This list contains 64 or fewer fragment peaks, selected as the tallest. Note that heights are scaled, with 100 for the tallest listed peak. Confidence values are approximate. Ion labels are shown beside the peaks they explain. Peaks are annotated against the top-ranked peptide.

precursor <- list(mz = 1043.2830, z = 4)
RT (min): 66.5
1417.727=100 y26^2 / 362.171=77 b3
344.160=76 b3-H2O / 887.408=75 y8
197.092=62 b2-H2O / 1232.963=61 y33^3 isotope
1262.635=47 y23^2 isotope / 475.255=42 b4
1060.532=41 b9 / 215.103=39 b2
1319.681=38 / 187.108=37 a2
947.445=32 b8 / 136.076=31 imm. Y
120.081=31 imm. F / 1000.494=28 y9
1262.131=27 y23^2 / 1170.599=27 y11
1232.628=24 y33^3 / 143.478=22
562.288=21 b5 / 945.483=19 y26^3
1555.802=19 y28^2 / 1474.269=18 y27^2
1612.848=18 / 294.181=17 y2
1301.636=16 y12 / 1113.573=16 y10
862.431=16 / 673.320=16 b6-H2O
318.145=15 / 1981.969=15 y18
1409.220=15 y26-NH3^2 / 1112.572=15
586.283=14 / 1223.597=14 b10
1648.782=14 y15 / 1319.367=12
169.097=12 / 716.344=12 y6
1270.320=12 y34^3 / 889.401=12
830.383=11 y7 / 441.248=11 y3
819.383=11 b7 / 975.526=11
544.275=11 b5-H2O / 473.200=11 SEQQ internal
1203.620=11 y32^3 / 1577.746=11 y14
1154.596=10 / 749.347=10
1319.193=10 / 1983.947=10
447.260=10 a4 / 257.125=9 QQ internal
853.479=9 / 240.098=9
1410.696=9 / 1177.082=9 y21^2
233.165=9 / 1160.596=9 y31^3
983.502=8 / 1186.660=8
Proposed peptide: [Delta:H(2)C(2)]-STFLSEQQLYLPTLGIENKPHVAFEMGLLGNSGMFFK (prob. 90%)
Calculated monoisotopic mass: 4169.1006 Da | Matched intensity: 81% | Bond coverage: 24 of 36 | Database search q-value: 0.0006 | Protein match: Condensin complex subunit dpy-26 (dpy-26, G5EGE9) | Measured neutral mass: 4169.103 Da | Order not fixed by the main ion series: S1-T2, P12-L14, G15-I16, E17-K19, P20-V22, F24-E25, S32-M34, F36-K37

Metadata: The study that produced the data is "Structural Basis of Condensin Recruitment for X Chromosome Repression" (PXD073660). Source species: Caenorhabditis elegans. Sample details: treatment: BS3 cross-linking; dose: 0.5 mM BS3; extract: in-gel trypsin digest of cross-linked bands. Digestion: trypsin. Instrument: Orbitrap Ascend.